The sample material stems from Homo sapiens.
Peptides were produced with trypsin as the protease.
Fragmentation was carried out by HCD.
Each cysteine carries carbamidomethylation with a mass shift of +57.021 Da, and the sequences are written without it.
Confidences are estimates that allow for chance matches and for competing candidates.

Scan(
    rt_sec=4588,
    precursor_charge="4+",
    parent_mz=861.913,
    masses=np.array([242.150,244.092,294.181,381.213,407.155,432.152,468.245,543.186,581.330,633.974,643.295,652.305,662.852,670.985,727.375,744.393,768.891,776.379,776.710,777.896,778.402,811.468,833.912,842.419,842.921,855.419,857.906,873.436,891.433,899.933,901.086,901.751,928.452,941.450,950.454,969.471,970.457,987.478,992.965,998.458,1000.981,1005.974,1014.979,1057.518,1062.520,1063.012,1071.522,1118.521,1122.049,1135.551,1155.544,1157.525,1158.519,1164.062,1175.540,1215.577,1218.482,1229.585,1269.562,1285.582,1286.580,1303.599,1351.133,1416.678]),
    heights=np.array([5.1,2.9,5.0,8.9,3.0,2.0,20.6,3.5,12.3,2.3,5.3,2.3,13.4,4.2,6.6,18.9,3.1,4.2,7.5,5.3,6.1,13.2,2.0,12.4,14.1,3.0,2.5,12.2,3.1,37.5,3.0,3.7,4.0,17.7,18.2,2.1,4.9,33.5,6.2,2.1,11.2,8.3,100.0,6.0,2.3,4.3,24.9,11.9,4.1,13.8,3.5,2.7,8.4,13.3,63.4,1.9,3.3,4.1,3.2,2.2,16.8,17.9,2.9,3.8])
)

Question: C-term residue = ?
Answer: Residue: lysine (K).

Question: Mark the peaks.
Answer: 242.150 (LQ internal), 244.092 (QD internal), 294.181 (y(2)), 381.213 (y(3)), 407.155 (NEY internal), 432.152 (GMNE internal), 468.245 (y(4)), 581.330 (y(5)), 633.974 (b(16)(3+)), 643.295 (y(11)-H2O(2+)), 652.305 (y(11)(2+)), 662.852 (b(11)(2+)), 727.375 (b(12)(2+)), 744.393 (y(6)), 768.891 (b(13)-H2O(2+)), 776.379 (b(20)(3+)), 776.710 (b(20)(3+) 13C), 777.896 (b(13)(2+)), 778.402 (b(13)(2+) 13C), 811.468 (b(7)), 833.912 (b(14)-NH3(2+)), 842.419 (b(14)(2+)), 842.921 (b(14)(2+) 13C), 855.419 (y(7)-H2O), 873.436 (y(7)), 899.933 (b(15)(2+)), 901.086 (b(23)(3+)), 941.450 (b(16)-H2O(2+)), 950.454 (b(16)(2+)), 969.471 (y(8)-H2O), 970.457 (y(8)-NH3), 987.478 (y(8)), 1005.974 (b(17)-H2O(2+)), 1014.979 (b(17)(2+)), 1062.520 (b(18)-H2O(2+)), 1063.012 (b(18)-NH3(2+)), 1071.522 (b(18)(2+)), 1118.521 (y(9)), 1135.551 (b(19)(2+)), 1155.544 (b(20)-NH3(2+)), 1157.525 (y(10)-H2O), 1158.519 (y(10)-NH3), 1164.062 (b(20)(2+)), 1175.540 (y(10)), 1229.585 (b(21)(2+)), 1285.582 (y(11)-H2O), 1303.599 (y(11)), 1351.133 (b(23)(2+)), 1416.678 (y(12))

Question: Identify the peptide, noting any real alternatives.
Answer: AIERLLDRNQDETEDTELQGMNEYLSSFK
Reliability: 0.99